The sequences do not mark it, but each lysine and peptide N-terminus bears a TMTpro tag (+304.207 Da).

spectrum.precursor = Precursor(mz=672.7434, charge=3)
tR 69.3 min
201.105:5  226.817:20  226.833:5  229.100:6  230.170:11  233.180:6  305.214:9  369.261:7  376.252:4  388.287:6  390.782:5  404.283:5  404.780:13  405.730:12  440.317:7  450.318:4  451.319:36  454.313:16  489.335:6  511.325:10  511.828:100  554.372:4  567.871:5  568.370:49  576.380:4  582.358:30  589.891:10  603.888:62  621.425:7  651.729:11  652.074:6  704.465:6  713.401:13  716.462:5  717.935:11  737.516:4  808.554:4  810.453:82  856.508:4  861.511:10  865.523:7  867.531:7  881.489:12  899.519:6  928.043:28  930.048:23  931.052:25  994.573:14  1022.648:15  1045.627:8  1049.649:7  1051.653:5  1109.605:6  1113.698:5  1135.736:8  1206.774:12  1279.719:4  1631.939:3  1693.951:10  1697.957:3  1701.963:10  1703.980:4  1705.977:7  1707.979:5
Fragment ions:
- 451.32: y1 +K
- 582.36: y2 +M
- 713.40: y3 +M
- 810.45: y4 +P
- 405.73: y4++
- 881.49: y5 +A
- 994.57: y6 +L
- 1109.61: y7 +D
- 737.52: b1 +K
- 369.26: b1++
- 808.55: b2 +A
- 404.78: b2++
- 454.31: b3++ +V
- 1022.65: b4 +D
- 511.83: b4++
- 1135.74: b5 +L
- 568.37: b5++
- 1206.77: b6 +A
- 603.89: b6++
- 717.94: b8++ +PM
- 201.11: int. PM-CO
- 229.10: int. PM
- 305.21: tag ion
Best match: KAVDLAPMMK
How sure: 99%
Next best: -
Mods: only the fixed ones | Monoisotopic mass: 2015.2093 Da | Error: -0.5 ppm | Matched intensity: 62% | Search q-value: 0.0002 | From protein: Putative amidase (Bd2708, Q6MJR1) | Protein positions: 233-242 | Stretches of unproven order: none

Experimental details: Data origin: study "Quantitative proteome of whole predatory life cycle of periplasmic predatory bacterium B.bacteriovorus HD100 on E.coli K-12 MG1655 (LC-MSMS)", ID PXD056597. organism=Bdellovibrio bacteriovorus HD100. Experimental condition: strain: HD100 and K-12 MG1655; material: cell pellet; genotype: wild type; medium: Ca/HEPES buffer. Enzyme used for proteolysis: trypsin. Run on Orbitrap Fusion Lumos.